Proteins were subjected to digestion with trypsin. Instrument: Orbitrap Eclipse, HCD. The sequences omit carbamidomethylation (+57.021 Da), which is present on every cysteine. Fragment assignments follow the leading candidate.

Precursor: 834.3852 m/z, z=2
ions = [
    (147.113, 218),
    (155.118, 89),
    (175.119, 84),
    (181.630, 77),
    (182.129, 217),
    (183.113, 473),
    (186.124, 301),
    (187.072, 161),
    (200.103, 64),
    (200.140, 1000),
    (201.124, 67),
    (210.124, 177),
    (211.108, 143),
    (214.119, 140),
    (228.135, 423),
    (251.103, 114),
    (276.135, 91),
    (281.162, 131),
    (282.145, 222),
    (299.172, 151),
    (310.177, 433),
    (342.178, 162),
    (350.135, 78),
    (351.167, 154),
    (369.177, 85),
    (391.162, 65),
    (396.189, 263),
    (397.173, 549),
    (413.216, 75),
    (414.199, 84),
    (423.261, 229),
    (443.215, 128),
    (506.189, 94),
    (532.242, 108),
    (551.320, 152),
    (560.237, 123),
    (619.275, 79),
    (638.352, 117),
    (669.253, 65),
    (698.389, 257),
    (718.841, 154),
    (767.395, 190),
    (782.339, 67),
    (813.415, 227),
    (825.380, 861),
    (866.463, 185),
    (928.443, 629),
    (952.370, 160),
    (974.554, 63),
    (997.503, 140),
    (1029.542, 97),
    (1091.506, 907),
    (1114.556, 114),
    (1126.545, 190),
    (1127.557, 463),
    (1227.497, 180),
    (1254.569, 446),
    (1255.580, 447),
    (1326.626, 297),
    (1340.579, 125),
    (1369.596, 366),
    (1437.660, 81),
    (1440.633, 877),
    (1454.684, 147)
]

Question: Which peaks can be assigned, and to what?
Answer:
147.11: y1
187.07: internal AD
200.14: a2
210.12: b2-H2O
211.11: b2-NH3
228.14: b2
276.14: internal FQ
281.16: b3-H2O
282.15: b3-NH3
299.17: b3
310.18: y2
350.14: internal ADY
391.16: internal DFQ
396.19: b4-H2O
397.17: b4-NH3
414.20: b4
423.26: y3
506.19: internal DDFQ
551.32: y4
560.24: b5-NH3
619.28: y9-NH3^2+
698.39: y5
813.42: y6
825.38: parent-H2O^2+
928.44: y7
952.37: b8-H2O
1091.51: y8
1227.50: b10-H2O
1254.57: y9
1255.58: y9 iso1
1340.58: b11-H2O
1369.60: y10
1440.63: y11

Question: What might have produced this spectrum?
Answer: QVADYYDDFQIYK (confident)

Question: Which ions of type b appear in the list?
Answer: b2, b3 and b4.

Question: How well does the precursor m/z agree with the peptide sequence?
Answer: The m/z should be 834.3830 in theory, so the error is +2.6 ppm.

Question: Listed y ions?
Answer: y1, y2, y3, y4, y5, y6, y7, y8, y9, y10 and y11.

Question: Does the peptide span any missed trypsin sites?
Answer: Count: 0.